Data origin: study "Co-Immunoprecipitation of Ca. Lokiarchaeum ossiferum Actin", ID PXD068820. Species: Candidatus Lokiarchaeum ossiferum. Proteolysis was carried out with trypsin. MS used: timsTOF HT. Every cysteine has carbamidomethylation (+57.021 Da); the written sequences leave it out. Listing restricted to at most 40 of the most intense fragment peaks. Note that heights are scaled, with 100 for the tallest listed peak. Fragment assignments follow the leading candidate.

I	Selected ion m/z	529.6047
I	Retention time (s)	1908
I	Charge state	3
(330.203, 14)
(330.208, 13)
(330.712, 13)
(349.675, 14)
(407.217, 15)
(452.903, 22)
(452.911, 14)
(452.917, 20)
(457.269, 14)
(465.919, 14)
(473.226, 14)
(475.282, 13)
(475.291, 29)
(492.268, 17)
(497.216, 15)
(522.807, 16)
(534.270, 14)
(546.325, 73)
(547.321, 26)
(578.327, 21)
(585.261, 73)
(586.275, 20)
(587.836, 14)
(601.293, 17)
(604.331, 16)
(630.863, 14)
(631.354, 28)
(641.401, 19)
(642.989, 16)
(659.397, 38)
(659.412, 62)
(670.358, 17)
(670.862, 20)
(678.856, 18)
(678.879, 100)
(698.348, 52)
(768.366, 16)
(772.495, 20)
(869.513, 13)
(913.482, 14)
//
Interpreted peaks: 475.291 y4+, 546.325 y5+ +A, 659.412 y6+ +L, 330.208 y6++, 772.495 y7+ +L, 522.807 y10++ +SAN, 678.879 y13++ +PSQ, 641.401 y6-H2O+, 869.513 y8-NH3+, 578.327 y11-NH3++, 585.261 int(PSQSAN)
Best match: DDPSQSANLLAEAKK (confidence 90%)
Chemical formula: C66H111N19O26; Error: -1.6 ppm; From protein: Immunoglobulin G-binding protein A (spa, P38507); Species: Staphylococcus aureus; Measured neutral mass: 1585.792 Da